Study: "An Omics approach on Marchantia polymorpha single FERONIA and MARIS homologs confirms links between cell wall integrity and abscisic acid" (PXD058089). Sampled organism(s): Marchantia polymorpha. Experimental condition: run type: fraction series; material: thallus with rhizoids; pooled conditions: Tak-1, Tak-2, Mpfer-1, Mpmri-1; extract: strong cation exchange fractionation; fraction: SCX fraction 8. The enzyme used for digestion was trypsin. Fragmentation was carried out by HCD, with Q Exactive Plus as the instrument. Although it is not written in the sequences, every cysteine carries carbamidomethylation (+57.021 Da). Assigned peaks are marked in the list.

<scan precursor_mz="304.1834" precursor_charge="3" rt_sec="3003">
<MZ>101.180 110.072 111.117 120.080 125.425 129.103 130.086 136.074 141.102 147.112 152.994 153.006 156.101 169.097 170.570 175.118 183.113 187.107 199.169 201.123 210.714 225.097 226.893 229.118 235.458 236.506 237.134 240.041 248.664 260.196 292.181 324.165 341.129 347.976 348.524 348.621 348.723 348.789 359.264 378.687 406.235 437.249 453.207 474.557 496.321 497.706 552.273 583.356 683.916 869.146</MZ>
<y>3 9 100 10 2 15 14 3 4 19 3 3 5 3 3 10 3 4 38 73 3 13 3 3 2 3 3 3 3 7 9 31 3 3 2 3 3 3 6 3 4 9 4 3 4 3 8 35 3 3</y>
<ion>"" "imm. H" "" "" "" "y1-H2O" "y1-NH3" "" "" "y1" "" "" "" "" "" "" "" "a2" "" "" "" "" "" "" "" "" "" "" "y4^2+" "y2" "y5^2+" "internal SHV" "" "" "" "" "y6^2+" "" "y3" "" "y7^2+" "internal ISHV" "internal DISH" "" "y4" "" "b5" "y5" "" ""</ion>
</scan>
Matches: {"VDISHVLK": "near certain"}
Formula: C41H71N11O12
Calculated monoisotopic mass: 909.5284 Da
Precursor mass error: +0.0 ppm
Matched intensity: 36%
Source protein: Cytochrome P450 (AXG93_4382s1130, A0A176VNV8)
Neutral mass: 909.528 Da
Stretches of unproven order: none